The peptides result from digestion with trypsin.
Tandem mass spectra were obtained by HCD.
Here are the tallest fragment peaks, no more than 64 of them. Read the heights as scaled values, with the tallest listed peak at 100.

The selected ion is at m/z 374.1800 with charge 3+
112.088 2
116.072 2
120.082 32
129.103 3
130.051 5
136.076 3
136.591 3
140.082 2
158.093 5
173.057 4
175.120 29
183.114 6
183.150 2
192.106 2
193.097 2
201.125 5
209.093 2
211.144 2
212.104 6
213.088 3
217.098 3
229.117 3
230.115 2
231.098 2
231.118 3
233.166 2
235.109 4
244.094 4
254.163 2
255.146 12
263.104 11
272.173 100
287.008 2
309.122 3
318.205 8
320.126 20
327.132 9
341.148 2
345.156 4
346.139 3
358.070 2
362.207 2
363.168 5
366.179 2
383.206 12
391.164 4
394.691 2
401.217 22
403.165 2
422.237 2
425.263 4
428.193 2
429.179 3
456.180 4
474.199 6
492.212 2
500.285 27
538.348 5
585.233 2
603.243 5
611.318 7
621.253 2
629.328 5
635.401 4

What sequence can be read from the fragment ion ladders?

The precursor has m/z 374.1800 and charge 3+, which gives a neutral mass of 1119.518 Da.

y ladder as read from the C-terminus, with water plus a proton (19.018) as the base:
y1 175.120: +156.102 = R
y2 272.173: +97.053 = P
y3 401.217: +129.044 = E
y4 500.285: +99.068 = V
y5 629.328: +129.043 = E
Last y ion to whole peptide (MH+): 491.20 = an unassigned stretch

Reading from the N-terminal end, the b series starts at a proton (1.007):
b2 263.104: +262.097 = a gap that may be D + F, or M + M (this step gives no order)
b3 320.126: +57.022 = G
b4 391.164: +71.038 = A
b5 492.212: +101.048 = T
b6 621.253: +129.041 = E

Putting the steps together: (262.097 Da)GATEVEPR. This is not a full sequence.

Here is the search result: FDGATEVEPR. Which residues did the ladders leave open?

FD accounts for the 262.097 gap (calc. 262.095).
The whole peptide comes to 1119.520 Da, against 1119.518 measured.

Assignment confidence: fairly high, 90%
Fragment assignments: 112.088 -> imm(R-NH3), 120.082 -> imm(F), 136.591 -> y2^2+, 158.093 -> y1-NH3, 173.057 -> int(DG), 175.120 -> y1, 192.106 -> y3-H2O^2+, 201.125 -> int(EV-CO), 212.104 -> int(GAT-H2O), 213.088 -> int(TE-H2O), 229.117 -> int(EV), 230.115 -> int(GAT), 231.098 -> int(TE), 235.109 -> a2, 244.094 -> int(DGA), 254.163 -> y2-H2O, 255.146 -> y2-NH3, 263.104 -> b2, 272.173 -> y2, 320.126 -> b3, 363.168 -> a4, 383.206 -> y3-H2O, 391.164 -> b4, 401.217 -> y3, 474.199 -> b5-H2O, 492.212 -> b5, 500.285 -> y4, 603.243 -> b6-H2O, 611.318 -> y5-H2O, 621.253 -> b6, 629.328 -> y5